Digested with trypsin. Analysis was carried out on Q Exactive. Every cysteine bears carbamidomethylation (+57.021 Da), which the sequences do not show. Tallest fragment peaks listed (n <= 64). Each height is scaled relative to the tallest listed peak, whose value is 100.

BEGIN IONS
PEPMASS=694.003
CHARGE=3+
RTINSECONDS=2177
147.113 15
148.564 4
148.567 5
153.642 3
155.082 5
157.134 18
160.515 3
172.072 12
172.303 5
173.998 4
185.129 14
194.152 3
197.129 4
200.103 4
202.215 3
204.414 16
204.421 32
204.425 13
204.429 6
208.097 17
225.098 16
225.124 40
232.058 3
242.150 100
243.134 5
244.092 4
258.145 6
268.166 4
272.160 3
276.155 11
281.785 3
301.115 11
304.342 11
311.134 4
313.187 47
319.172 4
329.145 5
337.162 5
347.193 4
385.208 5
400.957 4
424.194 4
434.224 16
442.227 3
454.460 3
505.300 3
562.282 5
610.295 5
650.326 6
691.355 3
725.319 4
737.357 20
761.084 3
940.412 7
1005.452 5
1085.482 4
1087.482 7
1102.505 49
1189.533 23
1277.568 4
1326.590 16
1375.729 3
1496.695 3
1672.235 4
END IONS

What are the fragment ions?
y1 +K 147.113
y2 +E 276.155
y3 +A 347.193
y4 +S 434.224
y5 +Q 562.282
y9 1005.452
y10 +P 1102.505
y11 +S 1189.533
y12 +H 1326.590
b2 +LQ 242.150
b3 +A 313.187
y2-H2O 258.145
y6-H2O^2 337.162
y10-NH3 1085.482
b2-NH3 225.124
int. AI-CO 157.134
int. AI 185.129
int. QA 200.103
int. HS 225.098
int. IE 243.134
int. EN 244.092
int. EAQ-H2O 311.134
int. EAQ 329.145
int. AIEA 385.208
int. AQHS 424.194
int. QAIE 442.227

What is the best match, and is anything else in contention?
LQAIEAQHSPAENEQSAEK
Certainty: confident, 99%
Probable second peptide in the scan: NGEFSQDYQGSR [z=2] - b2 172.072, b3 301.115, y3 319.172, y5 610.295, y6 725.319, y8 940.412, y9 1087.482